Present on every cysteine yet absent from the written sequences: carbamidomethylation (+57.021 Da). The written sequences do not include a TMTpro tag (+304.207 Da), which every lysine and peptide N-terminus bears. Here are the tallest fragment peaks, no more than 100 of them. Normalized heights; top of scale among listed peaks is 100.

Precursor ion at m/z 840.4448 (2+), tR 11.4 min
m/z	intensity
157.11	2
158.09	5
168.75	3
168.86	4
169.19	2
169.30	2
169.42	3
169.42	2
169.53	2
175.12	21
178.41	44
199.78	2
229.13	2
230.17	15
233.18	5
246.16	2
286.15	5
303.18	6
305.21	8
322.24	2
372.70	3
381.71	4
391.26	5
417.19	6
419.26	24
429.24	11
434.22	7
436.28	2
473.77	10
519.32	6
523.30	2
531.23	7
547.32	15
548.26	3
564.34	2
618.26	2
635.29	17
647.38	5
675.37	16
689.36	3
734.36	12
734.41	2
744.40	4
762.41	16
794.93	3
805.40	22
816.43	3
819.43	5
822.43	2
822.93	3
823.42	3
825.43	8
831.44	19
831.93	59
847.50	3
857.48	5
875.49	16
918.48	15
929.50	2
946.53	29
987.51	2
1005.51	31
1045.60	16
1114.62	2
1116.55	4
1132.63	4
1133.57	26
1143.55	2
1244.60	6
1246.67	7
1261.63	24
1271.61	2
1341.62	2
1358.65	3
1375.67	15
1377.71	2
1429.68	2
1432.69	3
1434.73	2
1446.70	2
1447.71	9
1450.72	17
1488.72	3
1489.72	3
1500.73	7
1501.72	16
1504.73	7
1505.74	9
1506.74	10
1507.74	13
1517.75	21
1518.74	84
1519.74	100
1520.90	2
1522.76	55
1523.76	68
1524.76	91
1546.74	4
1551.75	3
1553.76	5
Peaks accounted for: {"175.12": "y1+ +R", "246.16": "y2+ +A", "303.18": "y3+ +G", "434.22": "y4+ +M", "548.26": "y5+ +N", "635.29": "y6+ +S", "734.36": "y7+ +V", "805.40": "y8+ +A", "918.48": "y9+ +L", "1005.51": "y10+ +S", "1133.57": "y11+ +Q", "1261.63": "y12+ +Q", "419.26": "b1+ +N", "547.32": "b2+ +Q", "675.37": "b3+ +Q", "762.41": "b4+ +S", "875.49": "b5+ +L", "946.53": "b6+ +A", "1045.60": "b7+ +V", "1132.63": "b8+ +S", "1246.67": "b9+ +N", "1377.71": "b10+ +M", "1434.73": "b11+ +G", "157.11": "y1-H2O+", "158.09": "y1-NH3+", "229.13": "y2-NH3+", "286.15": "y3-NH3+", "417.19": "y4-NH3+", "531.23": "y5-NH3+", "618.26": "y6-NH3+", "987.51": "y10-H2O+", "1116.55": "y11-NH3+", "1244.60": "y12-NH3+", "744.40": "b4-H2O+", "857.48": "b5-H2O+", "929.50": "b6-NH3+", "1114.62": "b8-H2O+", "391.26": "a1+", "519.32": "a2+", "647.38": "a3+", "734.41": "a4+", "847.50": "a5+", "831.44": "p-H2O++", "831.93": "p-NH3++", "305.21": "tag ion"}
Suggested sequence: NQQSLAVSNMGAR (very strong)
Chemical formula: C62[13C]7H119N21[15N]2O23S
Theoretical neutral mass: 1678.8745 Da
Precursor mass error: +0.3 ppm
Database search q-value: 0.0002
Source protein: Tyrosine-protein phosphatase non-receptor type 9 (PTPN9, P43378)
Location: 489-501
Organism: Homo sapiens
Neutral mass: 1678.875 Da
Residues the ladder does not order: none

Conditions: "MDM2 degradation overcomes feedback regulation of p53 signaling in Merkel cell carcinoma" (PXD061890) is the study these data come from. The sample analysed here came from Homo sapiens. The sample was digested using trypsin. Instrument: Orbitrap Fusion Lumos (fragmentation by HCD).